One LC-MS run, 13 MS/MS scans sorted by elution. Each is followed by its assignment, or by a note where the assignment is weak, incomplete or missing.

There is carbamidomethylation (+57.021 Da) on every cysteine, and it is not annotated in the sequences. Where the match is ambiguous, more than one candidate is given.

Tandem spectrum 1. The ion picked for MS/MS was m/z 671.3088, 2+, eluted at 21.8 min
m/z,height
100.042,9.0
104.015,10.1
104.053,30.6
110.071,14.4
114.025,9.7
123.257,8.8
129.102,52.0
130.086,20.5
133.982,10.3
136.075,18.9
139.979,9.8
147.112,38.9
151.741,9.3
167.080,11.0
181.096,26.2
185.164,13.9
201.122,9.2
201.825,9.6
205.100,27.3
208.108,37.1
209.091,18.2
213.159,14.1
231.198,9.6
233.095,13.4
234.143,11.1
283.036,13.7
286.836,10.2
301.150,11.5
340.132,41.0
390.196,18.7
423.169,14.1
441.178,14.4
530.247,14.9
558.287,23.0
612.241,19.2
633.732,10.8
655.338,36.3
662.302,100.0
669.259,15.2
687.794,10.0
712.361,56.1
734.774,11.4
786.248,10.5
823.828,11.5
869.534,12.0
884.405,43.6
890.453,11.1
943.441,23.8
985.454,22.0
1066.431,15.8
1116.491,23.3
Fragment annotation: 104.05 imm(M), 129.10 y1-H2O, 130.09 y1-NH3, 147.11 y1, 205.10 internal MT-CO, 208.11 b2-H2O, 209.09 b2-NH3, 233.10 internal MT, 340.13 b3-NH3, 390.20 y4, 441.18 b4-NH3, 558.29 y6, 612.24 b6-H2O, 655.34 y7, 662.30 prec-H2O 2+, 669.26 b7-H2O, 712.36 y8, 884.41 y10, 985.45 y11, 1116.49 y12
Match: QPMTGDGPPAGGEK [99%]
Cleavages seen: 8 of 13 | Order not fixed by the main ion series: Q1-P2, G5-D6, P9-A10, G11-E13

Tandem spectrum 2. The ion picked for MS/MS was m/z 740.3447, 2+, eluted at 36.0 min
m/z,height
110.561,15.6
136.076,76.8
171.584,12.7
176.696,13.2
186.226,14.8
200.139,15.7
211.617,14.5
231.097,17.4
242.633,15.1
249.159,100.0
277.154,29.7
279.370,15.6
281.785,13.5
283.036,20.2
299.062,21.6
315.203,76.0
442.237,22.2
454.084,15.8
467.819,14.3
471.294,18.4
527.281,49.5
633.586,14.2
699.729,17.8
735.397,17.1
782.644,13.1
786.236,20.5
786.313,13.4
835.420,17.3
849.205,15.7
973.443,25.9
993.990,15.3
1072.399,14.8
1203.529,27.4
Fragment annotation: 136.08 imm(Y), 200.14 y2-H2O, 231.10 internal TE, 249.16 a2, 277.15 b2, 315.20 y3, 527.28 y5, 973.44 y9, 1203.53 y11
Match: YITETDTEPDPAK [90%]
Cleavages seen: 4 of 12 | Order not fixed by the main ion series: Y1-I2, T3-E4, T5-E8, P9-D10, P11-K13

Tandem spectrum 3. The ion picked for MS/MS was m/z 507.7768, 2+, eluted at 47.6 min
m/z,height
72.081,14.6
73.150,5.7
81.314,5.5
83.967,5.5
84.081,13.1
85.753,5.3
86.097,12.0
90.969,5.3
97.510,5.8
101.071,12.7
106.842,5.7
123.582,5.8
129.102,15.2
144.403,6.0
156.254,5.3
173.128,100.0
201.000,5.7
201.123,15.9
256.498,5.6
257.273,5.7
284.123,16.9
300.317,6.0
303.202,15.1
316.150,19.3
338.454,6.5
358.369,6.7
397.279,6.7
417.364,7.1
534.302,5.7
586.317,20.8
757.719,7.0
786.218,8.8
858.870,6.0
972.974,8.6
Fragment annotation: 72.08 imm(V), 84.08 imm(K-NH3), 86.10 imm(L/I), 129.10 y1-H2O, 173.13 a2, 201.12 b2, 284.12 internal PGE, 303.20 y3, 316.15 b3, 586.32 y6
Match: TVDLPGEVGK [90%]
Cleavages seen: 4 of 9 | Order not fixed by the main ion series: T1-V2, P5-E7, V8-K10

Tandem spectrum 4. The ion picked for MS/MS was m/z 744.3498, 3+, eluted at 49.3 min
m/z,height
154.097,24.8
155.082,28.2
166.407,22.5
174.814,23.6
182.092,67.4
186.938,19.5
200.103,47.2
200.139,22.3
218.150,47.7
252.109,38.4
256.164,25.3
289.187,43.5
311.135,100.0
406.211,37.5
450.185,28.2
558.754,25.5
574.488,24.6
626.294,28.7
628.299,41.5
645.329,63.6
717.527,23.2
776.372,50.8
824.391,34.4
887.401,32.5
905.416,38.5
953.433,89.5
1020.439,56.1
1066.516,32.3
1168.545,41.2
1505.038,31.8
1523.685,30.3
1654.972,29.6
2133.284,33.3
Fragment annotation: 182.09 b2-H2O, 200.10 b2, 200.14 y2-H2O, 218.15 y2, 289.19 y3, 311.14 b3-NH3, 628.30 y6-NH3, 645.33 y6, 776.37 y7, 824.39 b7-NH3, 887.40 y8-H2O, 905.42 y8, 953.43 b8-NH3, 1020.44 y9, 1066.52 b9-NH3
Match: QAQLERDELQDEMNNQAAK [90%]
Cleavages seen: 7 of 18 | Order not fixed by the main ion series: Q1-A2, Q3-Q10, N14-Q16, A18-K19

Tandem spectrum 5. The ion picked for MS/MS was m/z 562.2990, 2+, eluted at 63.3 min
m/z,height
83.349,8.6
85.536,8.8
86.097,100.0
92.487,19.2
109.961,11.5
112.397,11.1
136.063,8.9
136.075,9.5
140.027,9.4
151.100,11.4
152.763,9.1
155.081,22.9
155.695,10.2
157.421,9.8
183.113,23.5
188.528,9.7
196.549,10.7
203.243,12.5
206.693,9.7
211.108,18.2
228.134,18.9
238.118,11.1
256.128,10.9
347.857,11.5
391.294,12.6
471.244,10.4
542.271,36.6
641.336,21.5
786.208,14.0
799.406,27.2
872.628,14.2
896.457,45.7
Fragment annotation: 86.10 imm(L/I), 136.08 imm(Y), 155.08 internal PG, 211.11 b2-NH3, 228.13 b2, 238.12 internal PGT-H2O, 256.13 internal PGT, 542.27 y4, 641.34 y5, 799.41 y7, 896.46 y8
Match: INPGTVGFYR [90%]
Cleavages seen: 4 of 9 | Order not fixed by the main ion series: I1-N2, G4-T5, G7-R10

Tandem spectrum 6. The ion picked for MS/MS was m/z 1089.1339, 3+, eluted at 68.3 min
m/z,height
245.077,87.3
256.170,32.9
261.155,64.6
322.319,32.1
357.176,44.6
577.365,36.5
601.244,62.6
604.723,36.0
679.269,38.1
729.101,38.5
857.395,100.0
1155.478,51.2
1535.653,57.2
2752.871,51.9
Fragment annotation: 245.08 b2, 261.16 y2, 357.18 internal ELN, 601.24 b5, 679.27 internal PEGEEH, 857.40 y8, 1535.65 y14
Match: DELNELDQSNVTEENPEGEEHPPADSENK [60%]; else something else [40%]

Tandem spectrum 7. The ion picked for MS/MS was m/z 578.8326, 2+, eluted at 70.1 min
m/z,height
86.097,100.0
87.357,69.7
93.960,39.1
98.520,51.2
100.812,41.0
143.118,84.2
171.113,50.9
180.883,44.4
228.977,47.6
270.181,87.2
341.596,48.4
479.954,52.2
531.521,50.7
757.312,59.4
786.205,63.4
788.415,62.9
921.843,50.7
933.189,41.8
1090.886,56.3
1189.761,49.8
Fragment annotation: 86.10 imm(L/I), 143.12 a2, 171.11 b2, 270.18 b3, 788.42 y7
Match: GLVVDQDALVK [90%]
Cleavages seen: 3 of 10 | Order not fixed by the main ion series: G1-L2, D5-K11

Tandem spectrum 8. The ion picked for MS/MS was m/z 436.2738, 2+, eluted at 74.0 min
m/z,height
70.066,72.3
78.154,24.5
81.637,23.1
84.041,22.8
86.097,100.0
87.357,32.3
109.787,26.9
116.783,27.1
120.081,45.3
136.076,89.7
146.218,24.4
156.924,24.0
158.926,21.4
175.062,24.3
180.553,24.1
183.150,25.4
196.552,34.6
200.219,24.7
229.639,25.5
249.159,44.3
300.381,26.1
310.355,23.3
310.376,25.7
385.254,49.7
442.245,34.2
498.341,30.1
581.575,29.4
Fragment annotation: 70.07 imm(P), 86.10 imm(L/I), 136.08 imm(Y), 249.16 a2, 385.25 y3, 498.34 y4
Match: LYPILPR [85%]; else something else [15%]
Cleavages seen: 2 of 6 | Order not fixed by the main ion series: L1-P3, L5-R7

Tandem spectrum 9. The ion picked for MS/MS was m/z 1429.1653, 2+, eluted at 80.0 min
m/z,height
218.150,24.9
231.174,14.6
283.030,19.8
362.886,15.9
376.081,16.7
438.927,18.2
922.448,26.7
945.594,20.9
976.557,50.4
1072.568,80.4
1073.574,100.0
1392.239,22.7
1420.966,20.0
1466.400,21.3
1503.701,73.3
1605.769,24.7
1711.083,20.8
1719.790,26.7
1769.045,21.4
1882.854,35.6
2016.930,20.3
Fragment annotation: 218.15 y2, 922.45 y10, 1503.70 y16, 1719.79 y18, 1882.85 y19
Match: GVNIGGAGSYVYDTPANNNASSTGVDSAAK [60%]; else something else [40%]

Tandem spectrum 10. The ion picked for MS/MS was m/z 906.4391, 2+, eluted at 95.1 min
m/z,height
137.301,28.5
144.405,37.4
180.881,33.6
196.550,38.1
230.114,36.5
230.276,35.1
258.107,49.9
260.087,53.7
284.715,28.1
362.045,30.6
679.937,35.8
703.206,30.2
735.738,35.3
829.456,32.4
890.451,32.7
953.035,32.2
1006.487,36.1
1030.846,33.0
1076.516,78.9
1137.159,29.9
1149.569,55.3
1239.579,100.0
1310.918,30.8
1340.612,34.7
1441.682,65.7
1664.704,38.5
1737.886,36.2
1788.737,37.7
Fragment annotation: 230.11 a2, 258.11 b2, 890.45 y8, 1076.52 y10, 1239.58 y11, 1340.61 y12, 1441.68 y13
Match: QELTTYADSLDSEALR [90%]
Cleavages seen: 6 of 15 | Order not fixed by the main ion series: Q1-E2, A7-D8, S9-R16

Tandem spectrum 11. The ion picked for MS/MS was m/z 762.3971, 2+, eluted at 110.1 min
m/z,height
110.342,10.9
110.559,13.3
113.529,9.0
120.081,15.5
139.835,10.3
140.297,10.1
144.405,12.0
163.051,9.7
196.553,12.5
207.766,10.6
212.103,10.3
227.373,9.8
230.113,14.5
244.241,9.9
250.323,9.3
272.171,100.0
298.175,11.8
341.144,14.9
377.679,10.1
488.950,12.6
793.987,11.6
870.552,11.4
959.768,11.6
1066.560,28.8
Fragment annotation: 212.10 b2-H2O, 230.11 b2, 272.17 y2, 298.18 internal PLS, 341.14 b3-H2O, 1066.56 y9
Match: QTEVPLSVPWDPR [90%]
Cleavages seen: 3 of 12 | Order not fixed by the main ion series: Q1-T2, E3-V4, P5-D11, P12-R13

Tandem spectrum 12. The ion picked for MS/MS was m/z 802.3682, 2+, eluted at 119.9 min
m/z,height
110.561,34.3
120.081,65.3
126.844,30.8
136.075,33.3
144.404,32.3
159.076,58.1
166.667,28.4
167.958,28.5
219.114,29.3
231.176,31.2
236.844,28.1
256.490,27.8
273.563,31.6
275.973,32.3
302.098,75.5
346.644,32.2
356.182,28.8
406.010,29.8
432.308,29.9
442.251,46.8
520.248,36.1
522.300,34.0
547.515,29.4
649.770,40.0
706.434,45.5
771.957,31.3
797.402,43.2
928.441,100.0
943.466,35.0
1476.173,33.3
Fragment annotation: 120.08 imm(F), 136.08 imm(Y), 159.08 a2, 302.10 b3, 797.40 y7, 928.44 y8
Match: DADFNIMLATDSYK [60%]; else something else [40%]

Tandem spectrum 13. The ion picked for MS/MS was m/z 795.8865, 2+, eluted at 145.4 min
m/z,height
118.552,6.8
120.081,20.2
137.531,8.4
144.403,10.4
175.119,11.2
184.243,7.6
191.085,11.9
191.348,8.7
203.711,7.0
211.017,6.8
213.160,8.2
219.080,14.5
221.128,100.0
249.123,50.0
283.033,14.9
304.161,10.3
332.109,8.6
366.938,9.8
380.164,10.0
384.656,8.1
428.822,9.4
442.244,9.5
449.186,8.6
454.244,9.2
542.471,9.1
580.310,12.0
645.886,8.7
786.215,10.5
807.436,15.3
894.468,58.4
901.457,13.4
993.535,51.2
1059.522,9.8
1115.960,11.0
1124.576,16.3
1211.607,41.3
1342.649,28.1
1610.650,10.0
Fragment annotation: 120.08 imm(F), 175.12 y1, 191.09 internal MS-CO, 219.08 internal MS, 221.13 a2, 249.12 b2, 304.16 y2, 380.16 b3, 449.19 b4-H2O, 580.31 y4, 807.44 y6, 894.47 y7, 993.54 y8, 1124.58 y9, 1211.61 y10, 1342.65 y11
Match: TFMSMVSNLLYER [99%]
Cleavages seen: 9 of 12 | Order not fixed by the main ion series: T1-F2, N8-L9, L10-Y11

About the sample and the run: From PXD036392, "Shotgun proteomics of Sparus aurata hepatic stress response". The sample was taken from Sparus aurata. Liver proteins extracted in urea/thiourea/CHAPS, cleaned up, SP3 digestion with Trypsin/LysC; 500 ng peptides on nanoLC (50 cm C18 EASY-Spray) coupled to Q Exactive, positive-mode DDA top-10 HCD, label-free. Proteins were digested with trypsin. Instrument for these spectra: Q Exactive.